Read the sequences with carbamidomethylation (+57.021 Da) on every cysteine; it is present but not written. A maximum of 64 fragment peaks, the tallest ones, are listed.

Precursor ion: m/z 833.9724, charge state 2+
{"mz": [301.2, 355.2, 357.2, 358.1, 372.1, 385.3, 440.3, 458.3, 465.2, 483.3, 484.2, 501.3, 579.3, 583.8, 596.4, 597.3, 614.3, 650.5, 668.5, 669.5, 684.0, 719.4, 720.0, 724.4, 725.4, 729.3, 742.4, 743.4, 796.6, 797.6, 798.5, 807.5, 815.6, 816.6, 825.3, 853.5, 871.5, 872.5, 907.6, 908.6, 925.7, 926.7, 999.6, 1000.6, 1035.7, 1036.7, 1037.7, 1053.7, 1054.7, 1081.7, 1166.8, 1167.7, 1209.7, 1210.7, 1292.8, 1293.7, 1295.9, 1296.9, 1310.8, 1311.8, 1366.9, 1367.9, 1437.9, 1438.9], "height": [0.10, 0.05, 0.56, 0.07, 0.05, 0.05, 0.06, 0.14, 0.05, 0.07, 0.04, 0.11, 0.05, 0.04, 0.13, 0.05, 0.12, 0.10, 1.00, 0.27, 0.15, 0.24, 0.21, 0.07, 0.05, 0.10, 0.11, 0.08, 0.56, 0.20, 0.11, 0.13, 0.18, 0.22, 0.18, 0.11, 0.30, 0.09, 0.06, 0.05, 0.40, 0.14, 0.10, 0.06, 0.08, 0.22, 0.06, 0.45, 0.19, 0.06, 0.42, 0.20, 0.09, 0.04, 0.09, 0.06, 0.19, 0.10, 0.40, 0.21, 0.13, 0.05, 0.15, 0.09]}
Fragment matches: b3 (301.2) | b4-17 (355.2) | y3 (357.2) | y3 isotope (358.1) | b4 (372.1) | y4-18 (440.3) | y4 (458.3) | b5-18 (483.3) | b5 (501.3) | b6-18 (596.4) | b6 (614.3) | y6-18 (650.5) | y6 (668.5) | y6 isotope (669.5) | y12(2+) (684.0) | y13(2+) (719.4) | b7-18 (724.4) | b7 (742.4) | y7 (796.6) | y7 isotope (797.6) | precursor-18(2+) (825.3) | b8-18 (853.5) | b8 (871.5) | b8 isotope (872.5) | y8-18 (907.6) | y8 (925.7) | y8 isotope (926.7) | b9 (999.6) | b9 isotope (1000.6) | y9-18 (1035.7) | y9-17 (1036.7) | y9-17 isotope (1037.7) | y9 (1053.7) | y9 isotope (1054.7) | y10 (1166.8) | y10 isotope (1167.7) | b11 (1209.7) | b11 isotope (1210.7) | b12-18 (1292.8) | y11 (1295.9) | y11 isotope (1296.9) | b12 (1310.8) | b12 isotope (1311.8) | y12 (1366.9) | y12 isotope (1367.9) | y13 (1437.9) | y13 isotope (1438.9)
Suggested sequence: TQAAELQEKPLTPLK
Assignment confidence: 99%
Not ruled out: none in contention
Mods: none | Theoretical neutral mass: 1665.9301 Da | Matched intensity: 85% | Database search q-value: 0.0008 | Source protein: Transcription regulatory protein SNF6 (SNF6, P18888) | Protein's organism: Saccharomyces cerevisiae | Measured neutral mass: 1665.930 Da | Residues the ladder does not order: T1-Q2, P10-L11, P13-K15

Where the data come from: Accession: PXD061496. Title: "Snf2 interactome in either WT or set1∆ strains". The origin of the sample is Saccharomyces cerevisiae. Recorded for this sample: material: Snf2-GFP affinity purification; extract: GFP nanobody pull-down, in-gel trypsin digest. Proteins were subjected to digestion with trypsin. Which instrument? Orbitrap Fusion. MS2 resolution: low (0.5 m/z tolerance).